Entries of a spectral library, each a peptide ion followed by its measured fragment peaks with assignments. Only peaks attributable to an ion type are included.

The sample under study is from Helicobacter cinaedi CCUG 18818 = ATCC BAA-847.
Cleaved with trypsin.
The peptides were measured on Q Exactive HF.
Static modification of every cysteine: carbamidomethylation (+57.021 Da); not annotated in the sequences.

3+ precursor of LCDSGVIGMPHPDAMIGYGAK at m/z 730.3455
110.072	14	imm. H
129.102	95	y1-H2O+
130.087	9	y1-NH3+
133.043	9	imm. C(cam)
136.076	14	imm. Y
147.113	19	y1+
244.129	17	int SGV
246.128	16	a2+
274.122	26	b2+
275.171	13	y3+
359.157	25	int DSGV
363.097	8	int CDS
389.151	9	b3+
495.256	22	y5+
580.283	13	y11++
608.336	10	y6+
628.808	25	y12++
722.838	22	y14++
779.382	25	y15++
810.421	14	y8+
857.428	10	y17++
958.450	9	y19++
1022.498	100	y10+
1159.565	10	y11+
1256.613	45	y12+
1444.664	12	y14+
Estimated probability: 0.99

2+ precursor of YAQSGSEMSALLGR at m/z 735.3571
101.071	24	imm. Q
136.076	55	imm. Y
157.133	8	int AL-CO
175.119	11	y1+
185.129	4	int AL
188.103	3	int QS-CO
198.087	6	int QS-H2O
200.103	8	int AQ
207.113	29	a2+
216.098	9	int QS
232.140	20	y2+
235.107	19	b2+
345.224	16	y3+
363.166	11	b3+
450.198	3	b4+
458.310	11	y4+
529.345	12	y5+
609.301	27	y12-H2O++
616.377	33	y6+
747.418	36	y7+
876.461	23	y8+
963.491	24	y9+
1020.515	65	y10+
1089.531	10	y11-H2O+
1107.547	100	y11+
1218.577	14	y12-NH3+
1235.604	13	y12+
1306.640	4	y13+
Estimated probability: 0.99

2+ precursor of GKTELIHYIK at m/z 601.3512
110.071	14	imm. H
129.102	100	y1-H2O+
130.086	12	y1-NH3+
136.076	11	imm. Y
147.113	17	y1+
168.113	2	b2-H2O+
169.097	8	b2-NH3+
186.124	41	b2+
203.103	3	int TE-CO
231.097	6	int TE
251.150	5	int IH
260.196	8	y2+
269.160	4	b3-H2O+
273.133	5	int HY-CO
287.172	6	b3+
301.129	14	int HY
344.181	7	int TEL
364.233	4	int LIH
381.219	4	b7-H2O++
390.223	9	b7++
398.203	3	b4-H2O+
414.213	14	int IHY
416.214	3	b4+
423.259	14	y3+
471.756	3	b8++
493.276	4	int ELIH
511.289	2	b5-H2O+
527.299	7	int LIHY
529.299	3	b5+
560.320	25	y4+
592.348	3	prec-H2O++
624.367	3	b6-H2O+
642.384	4	b6+
673.398	11	y5+
761.434	3	b7-H2O+
779.439	9	b7+
786.486	11	y6+
915.529	15	y7+
942.504	7	b8+
998.570	5	y8-H2O+
1016.576	31	y8+
1055.593	5	b9+
Estimated probability: 0.99

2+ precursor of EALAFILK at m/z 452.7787
129.103	40	y1-H2O+
130.087	38	y1-NH3+
147.112	53	y1+
260.197	100	y2+
373.279	82	y3+
520.352	88	y4+
Estimated probability: 0.99

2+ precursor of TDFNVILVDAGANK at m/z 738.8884
120.081	65	imm. F
129.066	6	int AG
129.102	14	y1-H2O+
186.124	11	int NV-CO
189.086	15	a2+
213.159	5	int VI
214.119	13	int NV
217.081	47	b2+
227.176	6	int IL
234.123	6	int FN-CO
244.093	8	int DAG
244.130	9	y2-NH3+
261.156	29	y2+
262.118	52	int FN
315.130	9	int DAGA
327.202	8	int NVI
328.188	5	int LVD
332.192	13	y3+
346.141	6	b3-H2O+
361.187	17	int FNV
364.150	18	b3+
377.143	13	int DFN
389.215	33	y4+
460.182	8	b4-H2O+
460.250	54	y5+
461.167	12	b4-NH3+
478.194	33	b4+
559.250	7	b5-H2O+
560.234	15	b5-NH3+
575.278	56	y6+
577.260	34	b5+
674.346	47	y7+
690.344	5	b6+
787.430	80	y8+
900.514	100	y9+
999.585	19	y10+
1113.628	15	y11+
Estimated probability: 0.99

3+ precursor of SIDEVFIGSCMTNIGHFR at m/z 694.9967
110.072	4	imm. H
120.081	20	imm. F
133.043	6	imm. C(cam)
173.128	100	a2+
175.119	11	y1+
201.123	26	b2+
217.082	9	int DE-CO
219.149	7	int VF-CO
229.118	9	int ID
233.165	24	int FI-CO
245.077	44	int DE
247.144	7	int VF
261.159	6	int FI
287.079	6	int GSC-H2O
298.139	4	b3-H2O+
305.092	4	int GSC
316.150	21	b3+
322.186	10	y2+
344.145	32	int DEV
427.185	4	b4-H2O+
445.195	11	b4+
459.247	8	y3+
491.216	8	int DEVF
516.268	33	y4+
526.251	4	b5-H2O+
568.262	4	y9++
629.356	9	y5+
640.286	13	y11++
696.826	8	y12++
743.396	16	y6+
770.356	4	y13++
844.442	28	y7+
975.485	24	y8+
1135.512	16	y9+
1262.549	6	y11-NH3+
1279.566	57	y11+
1392.651	14	y12+
Estimated probability: 0.99